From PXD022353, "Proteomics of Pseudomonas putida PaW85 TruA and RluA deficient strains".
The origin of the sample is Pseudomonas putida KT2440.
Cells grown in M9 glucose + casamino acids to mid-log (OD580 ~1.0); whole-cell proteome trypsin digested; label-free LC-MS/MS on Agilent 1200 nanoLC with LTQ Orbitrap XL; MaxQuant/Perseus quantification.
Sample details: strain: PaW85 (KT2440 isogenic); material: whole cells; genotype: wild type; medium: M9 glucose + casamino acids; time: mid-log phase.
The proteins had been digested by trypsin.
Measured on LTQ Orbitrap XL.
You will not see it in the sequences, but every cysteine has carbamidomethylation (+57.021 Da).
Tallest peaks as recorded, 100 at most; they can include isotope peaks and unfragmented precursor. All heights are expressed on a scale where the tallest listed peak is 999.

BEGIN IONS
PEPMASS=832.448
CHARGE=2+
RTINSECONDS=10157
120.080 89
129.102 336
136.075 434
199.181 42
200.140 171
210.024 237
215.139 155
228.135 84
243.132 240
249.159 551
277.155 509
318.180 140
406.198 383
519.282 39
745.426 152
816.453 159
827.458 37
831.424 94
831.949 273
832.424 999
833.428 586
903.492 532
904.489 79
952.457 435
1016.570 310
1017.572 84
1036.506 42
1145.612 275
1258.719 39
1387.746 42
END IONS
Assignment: YLELELSAANAGLATK, probability 90%
Modified residues: none
Elemental formula: C74H122N18O25
Theoretical neutral mass: 1662.8829 Da
Share of listed intensity explained: 57%
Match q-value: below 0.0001
From protein: Exopolysaccharide transport protein (PP_3127, Q88I74)
Species: Pseudomonas putida
Measured neutral mass: 1662.881 Da
Residues whose order the peaks leave open: Y1-L2, A9-K16
Peak labels: 745.426 y(8), 816.453 y(9), 903.492 y(10), 1016.570 y(11), 1145.612 y(12), 1258.719 y(13), 1387.746 y(14), 277.155 b(2), 406.198 b(3), 519.282 b(4), 129.102 y(1)-H2O, 249.159 a(2), 215.139 int LE-CO, 243.132 int LE, 136.075 immonium Y, 904.489 y(10) iso1, 1017.572 y(11) iso1